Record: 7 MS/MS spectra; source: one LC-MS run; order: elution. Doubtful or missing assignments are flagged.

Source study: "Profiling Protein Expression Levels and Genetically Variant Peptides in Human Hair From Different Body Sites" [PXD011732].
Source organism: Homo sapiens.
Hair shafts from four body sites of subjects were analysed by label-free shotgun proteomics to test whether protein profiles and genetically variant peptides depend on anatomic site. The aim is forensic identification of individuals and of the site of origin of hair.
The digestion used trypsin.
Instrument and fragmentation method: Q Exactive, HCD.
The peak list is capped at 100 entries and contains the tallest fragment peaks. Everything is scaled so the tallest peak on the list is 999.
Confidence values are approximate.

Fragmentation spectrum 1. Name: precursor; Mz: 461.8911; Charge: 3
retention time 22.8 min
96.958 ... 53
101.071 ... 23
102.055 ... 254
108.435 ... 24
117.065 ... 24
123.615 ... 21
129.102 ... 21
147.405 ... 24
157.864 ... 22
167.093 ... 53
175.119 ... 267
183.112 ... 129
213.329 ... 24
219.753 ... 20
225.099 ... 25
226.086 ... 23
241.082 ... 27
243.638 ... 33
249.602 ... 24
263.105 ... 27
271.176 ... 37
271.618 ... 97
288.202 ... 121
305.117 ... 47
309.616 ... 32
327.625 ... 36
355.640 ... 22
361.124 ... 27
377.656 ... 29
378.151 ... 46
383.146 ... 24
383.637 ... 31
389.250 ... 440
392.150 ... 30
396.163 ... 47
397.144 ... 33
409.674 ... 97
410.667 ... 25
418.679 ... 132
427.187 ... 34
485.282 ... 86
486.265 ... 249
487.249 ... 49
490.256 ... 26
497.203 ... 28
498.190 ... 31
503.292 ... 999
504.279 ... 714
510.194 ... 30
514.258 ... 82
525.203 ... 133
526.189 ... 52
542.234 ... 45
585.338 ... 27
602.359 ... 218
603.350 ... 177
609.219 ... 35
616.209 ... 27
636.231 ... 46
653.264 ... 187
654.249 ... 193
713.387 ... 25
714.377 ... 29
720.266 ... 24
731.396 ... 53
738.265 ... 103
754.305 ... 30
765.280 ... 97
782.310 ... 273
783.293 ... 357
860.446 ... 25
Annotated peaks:
y4	503.292
y3	389.250
b6	782.310
y1	175.119
Imm-E	102.055
y4-NH3	486.265
y5	602.359
b5	653.264
b4	525.203
y2	288.202
b6-NH3	765.280
y4-H2O	485.282
y6	731.396
b3	396.163
b5-NH3	636.231
b3-H2O	378.151
y2-NH3	271.176
y4-NH3 2+	243.638
a6	754.305
y6-NH3	714.377
y5-NH3	585.338
b4 2+	263.105
y6-H2O	713.387
a1	117.065
b6-NH3 2+	383.146
Imm-Q	101.071
Possible sequences:
  (cam)-SNHEQEVNTLR	65%
  SNH(cam)EQEVNTLR	10%
  none of these	25%

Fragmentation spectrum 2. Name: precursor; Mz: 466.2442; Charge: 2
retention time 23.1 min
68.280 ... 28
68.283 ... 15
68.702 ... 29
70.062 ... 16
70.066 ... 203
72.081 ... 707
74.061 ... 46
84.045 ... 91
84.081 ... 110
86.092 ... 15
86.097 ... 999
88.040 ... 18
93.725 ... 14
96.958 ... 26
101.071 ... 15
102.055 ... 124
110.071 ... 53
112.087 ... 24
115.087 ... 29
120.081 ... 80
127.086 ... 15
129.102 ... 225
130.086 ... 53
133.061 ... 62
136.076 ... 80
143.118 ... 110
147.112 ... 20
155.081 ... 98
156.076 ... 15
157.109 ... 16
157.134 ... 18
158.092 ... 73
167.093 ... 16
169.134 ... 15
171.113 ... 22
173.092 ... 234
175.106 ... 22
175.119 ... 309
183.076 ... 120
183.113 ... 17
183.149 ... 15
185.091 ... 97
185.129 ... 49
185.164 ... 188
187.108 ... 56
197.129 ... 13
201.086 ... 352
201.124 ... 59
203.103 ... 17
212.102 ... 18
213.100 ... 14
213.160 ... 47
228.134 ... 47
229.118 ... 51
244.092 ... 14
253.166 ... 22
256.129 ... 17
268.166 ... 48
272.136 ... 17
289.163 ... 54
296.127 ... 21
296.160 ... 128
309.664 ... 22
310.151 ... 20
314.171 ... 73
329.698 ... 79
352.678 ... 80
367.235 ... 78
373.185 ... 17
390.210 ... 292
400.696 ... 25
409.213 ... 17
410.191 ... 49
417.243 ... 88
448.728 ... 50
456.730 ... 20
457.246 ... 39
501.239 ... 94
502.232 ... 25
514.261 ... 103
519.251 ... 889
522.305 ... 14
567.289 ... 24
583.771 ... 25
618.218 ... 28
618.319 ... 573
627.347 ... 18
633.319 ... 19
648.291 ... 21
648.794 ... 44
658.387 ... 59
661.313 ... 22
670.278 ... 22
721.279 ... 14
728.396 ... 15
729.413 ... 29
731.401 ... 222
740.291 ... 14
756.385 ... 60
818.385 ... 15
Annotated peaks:
Imm-L/I	86.097
y4	519.251
Imm-V	72.081
y5	618.319
b2	201.086
y1	175.119
y3	390.210
a2	173.092
y6	731.401
LV-CO internal	185.164
b3-H2O	296.160
a1	102.055
b2-H2O	183.076
y4-H2O	501.239
Imm-E-H2O	84.045
y1-NH3	158.092
b3	314.171
VE-CO internal	201.124
y2	289.163
VE internal	229.118
AL internal	185.129
LV internal	213.160
Imm-T	74.061
Imm-R-NH3	112.087
y5 2+	309.664
AL-CO internal	157.134
y2-NH3	272.136
y3-NH3	373.185
y1-H2O	157.109
Possible sequences:
  EALVETNR	99%
Bonds covered: 6 of 7; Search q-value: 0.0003

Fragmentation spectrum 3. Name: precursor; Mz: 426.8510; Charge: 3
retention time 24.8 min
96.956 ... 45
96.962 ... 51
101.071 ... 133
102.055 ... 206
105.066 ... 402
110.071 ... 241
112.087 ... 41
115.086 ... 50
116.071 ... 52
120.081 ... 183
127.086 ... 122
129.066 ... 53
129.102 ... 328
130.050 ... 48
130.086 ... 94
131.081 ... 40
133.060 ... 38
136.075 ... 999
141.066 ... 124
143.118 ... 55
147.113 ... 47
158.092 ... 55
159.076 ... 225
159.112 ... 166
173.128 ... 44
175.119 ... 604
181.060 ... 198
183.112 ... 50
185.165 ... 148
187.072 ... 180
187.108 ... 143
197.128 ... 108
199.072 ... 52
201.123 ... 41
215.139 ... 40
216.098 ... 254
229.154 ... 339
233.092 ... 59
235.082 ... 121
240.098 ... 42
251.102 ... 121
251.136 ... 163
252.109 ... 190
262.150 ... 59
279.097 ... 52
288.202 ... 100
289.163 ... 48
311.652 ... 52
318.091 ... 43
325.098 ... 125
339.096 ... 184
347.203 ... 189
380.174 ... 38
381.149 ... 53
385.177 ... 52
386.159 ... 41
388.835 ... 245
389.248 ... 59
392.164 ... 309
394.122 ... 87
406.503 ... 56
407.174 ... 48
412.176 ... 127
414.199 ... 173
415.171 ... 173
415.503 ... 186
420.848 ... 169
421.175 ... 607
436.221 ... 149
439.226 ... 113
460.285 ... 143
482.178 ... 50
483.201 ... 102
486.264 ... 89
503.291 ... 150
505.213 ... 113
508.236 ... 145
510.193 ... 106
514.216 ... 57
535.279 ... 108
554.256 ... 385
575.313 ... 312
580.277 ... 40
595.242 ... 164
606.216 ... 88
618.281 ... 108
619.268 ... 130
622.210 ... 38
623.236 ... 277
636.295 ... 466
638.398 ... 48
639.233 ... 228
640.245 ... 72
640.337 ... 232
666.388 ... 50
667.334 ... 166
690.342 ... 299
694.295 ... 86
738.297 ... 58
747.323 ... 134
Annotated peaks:
p-NH3 3+	421.175
y1	175.119
y9 3+	388.835
Imm-H	110.071
Imm-E	102.055
b2	252.109
b5 2+	339.096
p-H2O 3+	420.848
y4	503.291
b2-NH3	235.082
y8-H2O 2+	505.213
b4	510.193
y2	288.202
y4-NH3	486.264
y3	389.248
y8 2+	514.216
y1-NH3	158.092
b3	381.149
y6 2+	385.177
Imm-R-NH3	112.087
Possible sequences:
  NHEEEVNTLR and a calcium ion in place of two protons (+37.947 Da), position not fixed by the fragments	90%

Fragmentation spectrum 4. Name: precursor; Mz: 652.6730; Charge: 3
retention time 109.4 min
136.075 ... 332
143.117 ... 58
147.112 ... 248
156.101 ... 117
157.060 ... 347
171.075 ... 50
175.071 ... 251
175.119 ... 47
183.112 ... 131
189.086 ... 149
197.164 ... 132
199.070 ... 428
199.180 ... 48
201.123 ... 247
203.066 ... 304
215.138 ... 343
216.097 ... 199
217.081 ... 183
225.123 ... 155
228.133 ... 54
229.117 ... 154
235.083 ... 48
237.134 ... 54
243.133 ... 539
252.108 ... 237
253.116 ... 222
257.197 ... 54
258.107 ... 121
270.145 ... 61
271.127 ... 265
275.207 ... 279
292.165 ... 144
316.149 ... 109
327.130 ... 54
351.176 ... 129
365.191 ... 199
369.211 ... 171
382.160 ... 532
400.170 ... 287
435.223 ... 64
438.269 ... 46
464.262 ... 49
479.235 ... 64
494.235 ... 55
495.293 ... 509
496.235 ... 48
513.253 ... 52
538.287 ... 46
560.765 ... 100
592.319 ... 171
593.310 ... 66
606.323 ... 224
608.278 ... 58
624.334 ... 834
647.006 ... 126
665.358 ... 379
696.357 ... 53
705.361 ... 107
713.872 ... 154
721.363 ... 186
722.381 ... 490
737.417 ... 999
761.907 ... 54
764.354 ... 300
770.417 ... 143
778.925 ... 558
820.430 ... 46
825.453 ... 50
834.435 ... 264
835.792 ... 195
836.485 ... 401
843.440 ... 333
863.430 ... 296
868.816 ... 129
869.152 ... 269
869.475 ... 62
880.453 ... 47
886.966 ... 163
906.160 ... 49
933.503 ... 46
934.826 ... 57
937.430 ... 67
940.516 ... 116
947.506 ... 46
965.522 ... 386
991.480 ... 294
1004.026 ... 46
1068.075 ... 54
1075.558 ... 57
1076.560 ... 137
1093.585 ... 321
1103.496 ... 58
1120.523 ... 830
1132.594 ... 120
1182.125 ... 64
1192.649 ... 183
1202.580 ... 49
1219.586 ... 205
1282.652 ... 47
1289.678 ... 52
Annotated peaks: -
Possible sequences: no confident match

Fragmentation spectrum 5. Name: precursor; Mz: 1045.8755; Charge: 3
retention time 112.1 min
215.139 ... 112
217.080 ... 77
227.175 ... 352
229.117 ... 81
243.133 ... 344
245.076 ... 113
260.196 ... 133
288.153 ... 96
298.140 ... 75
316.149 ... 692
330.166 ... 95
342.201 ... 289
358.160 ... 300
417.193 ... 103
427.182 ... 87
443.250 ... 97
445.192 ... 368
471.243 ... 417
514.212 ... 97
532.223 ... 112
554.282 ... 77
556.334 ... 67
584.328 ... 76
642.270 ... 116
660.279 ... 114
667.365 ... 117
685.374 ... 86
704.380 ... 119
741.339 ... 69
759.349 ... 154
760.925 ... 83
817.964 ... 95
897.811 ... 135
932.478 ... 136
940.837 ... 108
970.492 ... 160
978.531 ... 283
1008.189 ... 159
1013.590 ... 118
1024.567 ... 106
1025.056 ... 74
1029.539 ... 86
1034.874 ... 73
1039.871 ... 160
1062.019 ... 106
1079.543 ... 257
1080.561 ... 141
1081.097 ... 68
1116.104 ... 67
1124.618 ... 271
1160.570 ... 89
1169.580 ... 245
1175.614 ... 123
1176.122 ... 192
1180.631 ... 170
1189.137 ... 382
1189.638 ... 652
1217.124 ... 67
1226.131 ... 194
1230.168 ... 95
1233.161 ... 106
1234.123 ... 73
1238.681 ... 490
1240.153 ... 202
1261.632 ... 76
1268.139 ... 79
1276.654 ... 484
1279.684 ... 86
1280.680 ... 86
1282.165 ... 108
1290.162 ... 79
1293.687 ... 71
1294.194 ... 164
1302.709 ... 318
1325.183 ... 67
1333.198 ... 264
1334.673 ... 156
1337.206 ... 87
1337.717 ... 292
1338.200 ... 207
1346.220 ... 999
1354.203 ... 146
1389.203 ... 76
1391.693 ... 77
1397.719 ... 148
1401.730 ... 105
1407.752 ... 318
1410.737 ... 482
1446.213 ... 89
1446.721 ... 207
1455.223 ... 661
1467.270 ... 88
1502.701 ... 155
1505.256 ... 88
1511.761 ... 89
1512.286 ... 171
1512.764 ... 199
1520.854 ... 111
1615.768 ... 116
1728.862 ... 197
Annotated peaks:
SDL internal	316.149
y25 2+	1455.223
y22 2+	1276.654
b4	471.243
SDLE internal	445.192
b2	227.175
LDE internal	358.160
b3	342.201
y23 2+	1333.198
y20 2+	1169.580
y25-NH3 2+	1446.721
y21 2+	1226.131
p-H2O 3+	1039.871
y24 2+	1397.719
y2	260.196
b6-H2O	667.365
a4	443.250
ESL internal	330.166
y20-H2O 2+	1160.570
y25-H2O 2+	1446.213
y26 2+	1511.761
b6	685.374
y22-NH3 2+	1268.139
b5	584.328
y24-NH3 2+	1389.203
SDL-H2O internal	298.140
y21-H2O 2+	1217.124
a5	556.334
Possible sequences:
  ILDELTLCRSDLEAQM(ox)ESLKEELLSLK	90%
Bonds covered: 8 of 26; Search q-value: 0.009

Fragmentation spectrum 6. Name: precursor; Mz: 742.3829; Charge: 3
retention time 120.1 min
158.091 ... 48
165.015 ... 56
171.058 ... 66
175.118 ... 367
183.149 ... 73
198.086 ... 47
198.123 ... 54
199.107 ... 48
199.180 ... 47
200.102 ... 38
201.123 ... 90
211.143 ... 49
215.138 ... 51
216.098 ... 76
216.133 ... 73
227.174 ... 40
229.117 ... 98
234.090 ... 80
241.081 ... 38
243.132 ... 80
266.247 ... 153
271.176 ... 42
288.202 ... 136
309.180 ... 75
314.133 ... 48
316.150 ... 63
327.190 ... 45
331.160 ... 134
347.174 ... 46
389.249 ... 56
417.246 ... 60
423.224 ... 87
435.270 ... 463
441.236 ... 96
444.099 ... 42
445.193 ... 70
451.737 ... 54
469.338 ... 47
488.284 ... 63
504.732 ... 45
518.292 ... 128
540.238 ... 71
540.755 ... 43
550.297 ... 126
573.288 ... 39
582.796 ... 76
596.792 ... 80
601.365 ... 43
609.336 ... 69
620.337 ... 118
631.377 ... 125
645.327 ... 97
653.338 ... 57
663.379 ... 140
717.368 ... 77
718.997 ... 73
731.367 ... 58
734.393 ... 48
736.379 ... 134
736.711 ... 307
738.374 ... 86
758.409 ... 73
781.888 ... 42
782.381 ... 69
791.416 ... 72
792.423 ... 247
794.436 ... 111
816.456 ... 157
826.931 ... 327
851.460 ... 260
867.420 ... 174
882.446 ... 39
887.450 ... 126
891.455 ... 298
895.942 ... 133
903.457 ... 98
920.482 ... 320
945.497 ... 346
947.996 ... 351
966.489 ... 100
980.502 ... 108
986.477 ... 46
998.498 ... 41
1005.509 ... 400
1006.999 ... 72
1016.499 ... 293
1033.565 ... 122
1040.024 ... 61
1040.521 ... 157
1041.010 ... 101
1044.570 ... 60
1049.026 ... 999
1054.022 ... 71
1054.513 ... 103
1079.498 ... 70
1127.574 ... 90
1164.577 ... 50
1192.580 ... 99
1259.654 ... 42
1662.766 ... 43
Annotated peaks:
y18 2+	1049.026
y3	435.270
y17 2+	1005.509
y1	175.118
y16 2+	947.996
y14 2+	826.931
y7	920.482
p-NH3 3+	736.711
y15 2+	891.455
y6	792.423
y18-NH3 2+	1040.521
y5	663.379
y2	288.202
b3	331.160
p-H2O 3+	736.379
b16 2+	895.942
y4	550.297
y8	1033.565
b11	1192.580
DL internal	229.117
y7-NH3	903.457
DL-CO internal	201.123
b11 2+	596.792
LE internal	243.132
b13 2+	717.368
b2	216.133
y13 2+	791.416
b10	1079.498
SDLE internal	445.193
SDL internal	316.150
y18-H2O 2+	1040.024
b12 2+	653.338
b2-H2O	198.123
y7-H2O 2+	451.737
LE-CO internal	215.138
a11	1164.577
y12 2+	734.393
b3-NH3	314.133
b2-NH3	199.107
y1-NH3	158.091
LI-CO internal	199.180
b9 2+	504.732
b14 2+	781.888
y2-NH3	271.176
LI internal	227.174
y15-H2O 2+	882.446
b5	573.288
Possible sequences:
  KSDLEANVEALIQEIDFLR with a sodium ion in place of a proton (+21.982 Da); the site is not settled	90%

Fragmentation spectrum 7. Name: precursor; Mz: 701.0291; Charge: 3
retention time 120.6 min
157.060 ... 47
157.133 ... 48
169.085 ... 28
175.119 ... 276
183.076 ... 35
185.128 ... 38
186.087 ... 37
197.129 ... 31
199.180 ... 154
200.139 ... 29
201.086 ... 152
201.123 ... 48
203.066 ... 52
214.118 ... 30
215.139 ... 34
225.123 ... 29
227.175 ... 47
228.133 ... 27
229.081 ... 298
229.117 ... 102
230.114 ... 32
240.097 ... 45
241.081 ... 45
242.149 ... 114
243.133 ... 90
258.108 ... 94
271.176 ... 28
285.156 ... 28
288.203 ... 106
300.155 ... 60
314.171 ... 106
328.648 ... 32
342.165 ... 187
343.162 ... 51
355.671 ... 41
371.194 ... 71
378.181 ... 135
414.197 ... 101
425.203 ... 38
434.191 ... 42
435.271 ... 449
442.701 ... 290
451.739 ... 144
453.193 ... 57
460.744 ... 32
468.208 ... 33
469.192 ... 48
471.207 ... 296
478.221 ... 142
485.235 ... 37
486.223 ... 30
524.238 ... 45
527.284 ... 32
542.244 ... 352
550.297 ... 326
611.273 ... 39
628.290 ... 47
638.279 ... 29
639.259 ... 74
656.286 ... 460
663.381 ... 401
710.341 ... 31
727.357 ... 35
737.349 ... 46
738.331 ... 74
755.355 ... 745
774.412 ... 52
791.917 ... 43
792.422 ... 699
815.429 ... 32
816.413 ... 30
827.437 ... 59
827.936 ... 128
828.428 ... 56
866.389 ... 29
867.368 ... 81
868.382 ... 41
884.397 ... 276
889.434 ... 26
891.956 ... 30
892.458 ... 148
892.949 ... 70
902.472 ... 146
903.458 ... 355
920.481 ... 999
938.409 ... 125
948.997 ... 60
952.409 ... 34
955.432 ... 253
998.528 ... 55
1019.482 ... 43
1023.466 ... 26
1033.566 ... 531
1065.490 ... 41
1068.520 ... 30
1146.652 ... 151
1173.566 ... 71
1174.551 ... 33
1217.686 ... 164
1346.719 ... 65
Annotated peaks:
y7	920.481
b7	755.355
y6	792.422
y8	1033.566
b6	656.286
y3	435.271
y5	663.381
y7-NH3	903.458
b5	542.244
y4	550.297
b2	229.081
b4	471.207
y1	175.119
b8	884.397
b9	955.432
b3	342.165
y10	1217.686
LI-CO internal	199.180
a2	201.086
y9	1146.652
y7-H2O	902.472
y7-H2O 2+	451.739
b9-NH3	938.409
IQ internal	242.149
a3	314.171
y2	288.203
DL internal	229.117
EANV internal	414.197
QE internal	258.108
LE internal	243.133
b8-NH3	867.368
b6-NH3	639.259
b7-NH3	738.331
IQE internal	371.194
y11	1346.719
VEA internal	300.155
b4-H2O	453.193
y6-H2O	774.412
NVE internal	343.162
DL-CO internal	201.123
AL-CO internal	157.133
LI internal	227.175
a6	628.290
b7-H2O	737.349
b5-H2O	524.238
QE-H2O internal	240.097
AL internal	185.128
AN internal	186.087
a7	727.357
LE-CO internal	215.139
QE-CO internal	230.114
y7 2+	460.744
b10	1068.520
NV internal	214.118
b6-H2O	638.279
LE-H2O internal	225.123
b8-H2O	866.389
y2-NH3	271.176
ANV internal	285.156
Possible sequences:
  (+26)-SDLEANVEALIQEIDFLR	50%
  none of these	50%